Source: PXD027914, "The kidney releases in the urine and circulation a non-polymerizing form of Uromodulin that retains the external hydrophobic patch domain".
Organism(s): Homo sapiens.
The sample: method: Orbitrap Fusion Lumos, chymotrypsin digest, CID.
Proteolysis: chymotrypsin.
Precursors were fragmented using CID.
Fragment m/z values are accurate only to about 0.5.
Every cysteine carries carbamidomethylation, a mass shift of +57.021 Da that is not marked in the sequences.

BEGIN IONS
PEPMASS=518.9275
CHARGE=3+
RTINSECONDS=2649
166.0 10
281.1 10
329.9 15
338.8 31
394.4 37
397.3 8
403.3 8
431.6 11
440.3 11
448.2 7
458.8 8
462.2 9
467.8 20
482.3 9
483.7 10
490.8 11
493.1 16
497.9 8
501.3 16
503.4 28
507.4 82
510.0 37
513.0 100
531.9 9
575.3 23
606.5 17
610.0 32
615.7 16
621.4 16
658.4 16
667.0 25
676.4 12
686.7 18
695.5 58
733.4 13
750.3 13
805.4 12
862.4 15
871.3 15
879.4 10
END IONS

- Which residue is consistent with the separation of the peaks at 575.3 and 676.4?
  Gap of 101.1 observed, consistent with residue mass 101.0 for threonine (T).

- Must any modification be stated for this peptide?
  No, nothing to report.

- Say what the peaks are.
  166.0 [y1], 493.1 [y4], 621.4 [y5], 750.3 [y6], 879.4 [y7], 440.3 [y7 2+], 490.8 [y8 2+], 462.2 [b4], 575.3 [b5], 676.4 [b6], 338.8 [b6 2+], 805.4 [b7], 403.3 [b7 2+], 467.8 [b8 2+], 531.9 [b9 2+], 610.0 [b10 2+], 667.0 [b11 2+], 695.5 [b12 2+], 862.4 [y7-NH3], 329.9 [b6-H2O 2+], 394.4 [b7-H2O 2+], 458.8 [b8-H2O 2+], 513.0 [precursor-H2O 3+]

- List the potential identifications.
  HLPNLTEEQRNGF (99%)

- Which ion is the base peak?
  m/z 513.0 is precursor-H2O 3+: the whole peptide after loss of water.

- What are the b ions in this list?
  b4, b5, b6, b7, b8, b9, b10, b11 and b12.

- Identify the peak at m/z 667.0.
  Identity of m/z 667.0: b11 2+ - the first 11 residues (HLPNLTEEQRN), charge 2+.